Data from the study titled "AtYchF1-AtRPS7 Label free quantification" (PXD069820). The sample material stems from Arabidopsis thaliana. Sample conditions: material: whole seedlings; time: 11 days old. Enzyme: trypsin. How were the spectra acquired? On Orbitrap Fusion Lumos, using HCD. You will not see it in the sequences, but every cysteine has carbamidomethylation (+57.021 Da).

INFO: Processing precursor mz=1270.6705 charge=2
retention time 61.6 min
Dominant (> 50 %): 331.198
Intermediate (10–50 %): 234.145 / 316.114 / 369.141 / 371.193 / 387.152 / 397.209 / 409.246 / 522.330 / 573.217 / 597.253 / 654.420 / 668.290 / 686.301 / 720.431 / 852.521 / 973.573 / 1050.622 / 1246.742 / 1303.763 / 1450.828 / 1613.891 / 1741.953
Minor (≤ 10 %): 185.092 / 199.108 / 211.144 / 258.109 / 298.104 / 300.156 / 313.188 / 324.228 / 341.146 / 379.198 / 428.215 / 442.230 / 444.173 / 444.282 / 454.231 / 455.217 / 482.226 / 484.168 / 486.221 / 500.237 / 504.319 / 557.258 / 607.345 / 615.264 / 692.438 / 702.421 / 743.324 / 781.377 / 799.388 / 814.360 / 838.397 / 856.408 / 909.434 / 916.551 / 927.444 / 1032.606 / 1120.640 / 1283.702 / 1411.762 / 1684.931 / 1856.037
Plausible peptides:
  EDAAIDALGAYFGPVPTPTPLIPSK (99%)
Formula: C118H182N26O36
Explained intensity: 79%
Observed mass: 2539.326 Da
Peak assignments: 234.145: y2 | 331.198: y3 | 444.282: y4 | 654.420: y6 | 852.521: y8 | 1050.622: y10 | 1246.742: y12 | 1303.763: y13 | 1450.828: y14 | 1613.891: y15 | 1684.931: y16 | 1741.953: y17 | 316.114: b3 | 387.152: b4 | 500.237: b5 | 615.264: b6 | 686.301: b7 | 799.388: b8 | 856.408: b9 | 927.444: b10 | 313.188: y3-H2O | 1032.606: y10-H2O | 298.104: b3-H2O | 369.141: b4-H2O | 482.226: b5-H2O | 597.253: b6-H2O | 668.290: b7-H2O | 781.377: b8-H2O | 838.397: b9-H2O | 909.434: b10-H2O | 185.092: internal-PS | 199.108: internal-PT | 211.144: internal-PL | 258.109: internal-DAA | 300.156: internal-AID | 324.228: internal-PLI | 371.193: internal-DAAI | 397.209: internal-PTPT | 409.246: internal-PTPL | 522.330: internal-PTPLI | 607.345: internal-PTPTPL